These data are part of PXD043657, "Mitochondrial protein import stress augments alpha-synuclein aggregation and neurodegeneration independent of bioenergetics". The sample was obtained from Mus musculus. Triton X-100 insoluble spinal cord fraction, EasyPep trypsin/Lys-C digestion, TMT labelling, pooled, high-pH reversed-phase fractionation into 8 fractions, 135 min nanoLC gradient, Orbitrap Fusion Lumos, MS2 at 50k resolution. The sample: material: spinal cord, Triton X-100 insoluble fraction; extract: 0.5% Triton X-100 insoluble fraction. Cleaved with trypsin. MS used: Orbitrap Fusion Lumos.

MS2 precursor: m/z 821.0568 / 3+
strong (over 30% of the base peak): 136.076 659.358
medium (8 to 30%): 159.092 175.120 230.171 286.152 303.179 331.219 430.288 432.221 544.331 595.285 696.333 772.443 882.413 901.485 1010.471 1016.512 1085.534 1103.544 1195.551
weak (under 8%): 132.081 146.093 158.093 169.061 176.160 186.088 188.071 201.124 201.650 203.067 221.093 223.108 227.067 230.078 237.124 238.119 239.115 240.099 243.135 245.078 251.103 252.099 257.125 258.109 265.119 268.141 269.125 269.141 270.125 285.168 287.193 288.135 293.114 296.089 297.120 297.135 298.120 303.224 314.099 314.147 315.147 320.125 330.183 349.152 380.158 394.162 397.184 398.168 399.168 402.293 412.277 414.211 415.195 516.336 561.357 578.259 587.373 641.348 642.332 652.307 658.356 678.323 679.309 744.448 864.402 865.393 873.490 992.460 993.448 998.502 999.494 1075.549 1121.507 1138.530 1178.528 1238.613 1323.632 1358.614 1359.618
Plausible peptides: {"(tmt)-TVNDLEDSYGQQWTYEQR": 0.99}
Modified residues: a TMT 6/10/11-plex tag on the N-terminus
Elemental formula: C104[13C]4H158N27[15N]O38
Theoretical neutral mass: 2460.1396 Da
Precursor error: +3.6 ppm
Share of listed intensity explained: 89%
Order not fixed by the main ion series: none
Peak labels:
mz,ion
175.120,y1
303.179,y2
432.221,y3
595.285,y4
696.333,y5
882.413,y6
1010.471,y7
1138.530,y8
1195.551,y9
1358.614,y10
331.219,b1
430.288,b2
544.331,b3
659.358,b4
772.443,b5
901.485,b6
1016.512,b7
1103.544,b8
1323.632,b10
158.093,y1-17
285.168,y2-18
286.152,y2-17
414.211,y3-18
415.195,y3-17
578.259,y4-17
678.323,y5-18
679.309,y5-17
864.402,y6-18
865.393,y6-17
992.460,y7-18
993.448,y7-17
1121.507,y8-17
1178.528,y9-17
412.277,b2-18
641.348,b4-18
642.332,b4-17
998.502,b7-18
999.494,b7-17
1085.534,b8-18
303.224,a1
402.293,a2
516.336,a3
744.448,a5
873.490,a6
1075.549,a8
186.088,int(GQ)
203.067,int(DS)
221.093,int(YG)
223.108,int(SY-28)
227.067,int(ED-18)
230.078,int(ND)
237.124,int(TY-28)
240.099,int(EQ-18)
243.135,int(LE)
245.078,int(ED)
251.103,int(SY)
257.125,int(QQ)
258.109,int(EQ)
265.119,int(TY)
270.125,int(WT-18)
288.135,int(WT)
293.114,int(YE)
314.147,int(GQQ)
315.147,int(QW)
349.152,int(YGQ)
394.162,int(TYE)
136.076,immonium Y
159.092,immonium W
230.171,cleaved tag
1359.618,y10+i